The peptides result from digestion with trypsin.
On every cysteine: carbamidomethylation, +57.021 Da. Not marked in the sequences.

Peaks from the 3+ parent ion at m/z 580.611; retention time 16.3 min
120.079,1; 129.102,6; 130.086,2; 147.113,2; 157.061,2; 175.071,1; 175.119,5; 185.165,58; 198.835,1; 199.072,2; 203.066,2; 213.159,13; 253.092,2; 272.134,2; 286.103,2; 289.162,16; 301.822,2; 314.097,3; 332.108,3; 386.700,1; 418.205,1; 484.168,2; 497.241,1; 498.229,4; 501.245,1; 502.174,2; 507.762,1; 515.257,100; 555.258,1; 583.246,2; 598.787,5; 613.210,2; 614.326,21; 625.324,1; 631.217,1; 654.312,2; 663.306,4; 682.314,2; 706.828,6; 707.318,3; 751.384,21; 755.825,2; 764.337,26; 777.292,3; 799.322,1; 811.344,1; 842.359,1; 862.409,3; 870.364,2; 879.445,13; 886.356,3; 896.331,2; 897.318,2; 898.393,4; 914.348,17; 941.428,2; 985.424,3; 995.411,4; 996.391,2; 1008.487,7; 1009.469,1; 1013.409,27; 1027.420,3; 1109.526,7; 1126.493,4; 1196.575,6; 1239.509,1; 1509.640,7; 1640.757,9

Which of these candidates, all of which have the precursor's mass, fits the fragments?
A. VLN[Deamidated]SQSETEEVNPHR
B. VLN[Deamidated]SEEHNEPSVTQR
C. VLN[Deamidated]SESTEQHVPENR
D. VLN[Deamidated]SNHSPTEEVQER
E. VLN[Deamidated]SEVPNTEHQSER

The peptide is VLN[Deamidated]SESTEQHVPENR (C). Matches among the b and y ions: 7 for A, 8 for B, 17 for C, 6 for D and 8 for E.

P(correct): 98%
Annotated peaks: int N[Deamidated]S-CO = 175.071, y1 = 175.119, a2 = 185.165, int N[Deamidated]S = 203.066, b2 = 213.159, y2-NH3 = 272.134, y2 = 289.162, int N[Deamidated]SE-H2O = 314.097, int N[Deamidated]SE = 332.108, y3 = 418.205, y4-H2O = 497.241, y4-NH3 = 498.229, y4 = 515.257, y10++ = 598.787, y5 = 614.326, y11++ = 663.306, y12++ = 706.828, y6 = 751.384, y13-NH3++ = 755.825, y13++ = 764.337, y7-NH3 = 862.409, y7 = 879.445, y8 = 1008.487, y9 = 1109.526, b10 = 1126.493, y10 = 1196.575, y14 = 1640.757